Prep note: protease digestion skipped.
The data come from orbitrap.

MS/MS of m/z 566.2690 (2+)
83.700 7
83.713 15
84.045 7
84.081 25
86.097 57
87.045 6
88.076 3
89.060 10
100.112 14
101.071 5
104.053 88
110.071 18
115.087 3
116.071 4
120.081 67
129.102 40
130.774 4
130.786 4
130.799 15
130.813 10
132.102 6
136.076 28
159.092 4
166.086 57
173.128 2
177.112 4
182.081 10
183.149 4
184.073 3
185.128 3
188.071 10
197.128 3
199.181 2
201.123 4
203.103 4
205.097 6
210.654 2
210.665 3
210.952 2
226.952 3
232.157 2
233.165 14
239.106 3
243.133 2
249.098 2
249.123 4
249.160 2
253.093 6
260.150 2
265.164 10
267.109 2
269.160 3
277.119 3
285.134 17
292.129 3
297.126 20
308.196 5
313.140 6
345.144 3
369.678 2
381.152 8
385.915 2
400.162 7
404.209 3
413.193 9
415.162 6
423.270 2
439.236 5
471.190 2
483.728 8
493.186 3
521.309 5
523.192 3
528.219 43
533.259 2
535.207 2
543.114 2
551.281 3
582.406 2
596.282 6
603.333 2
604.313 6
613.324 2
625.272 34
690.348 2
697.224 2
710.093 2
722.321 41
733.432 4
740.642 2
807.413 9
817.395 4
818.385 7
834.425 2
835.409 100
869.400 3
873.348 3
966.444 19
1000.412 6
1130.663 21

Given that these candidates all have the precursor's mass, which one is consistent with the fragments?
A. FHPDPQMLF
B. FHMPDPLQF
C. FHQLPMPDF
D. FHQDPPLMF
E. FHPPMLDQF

D - FHQDPPLMF. Matches among the b and y ions: 5 for A, 4 for B, 5 for C, 12 for D and 4 for E.

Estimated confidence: secure, 99%
Interpreted peaks:
166.086: y1
297.126: y2
604.313: y5
285.134: b2
413.193: b3
528.219: b4
625.272: b5
313.140: b5 2+
722.321: b6
835.409: b7
966.444: b8
483.728: b8 2+
817.395: b7-H2O
818.385: b7-NH3
807.413: a7
308.196: PPL internal
381.152: HQD internal
439.236: PPLM internal
84.045: Imm-Q-NH3
86.097: Imm-L/I
101.071: Imm-Q
104.053: Imm-M
110.071: Imm-H
120.081: Imm-F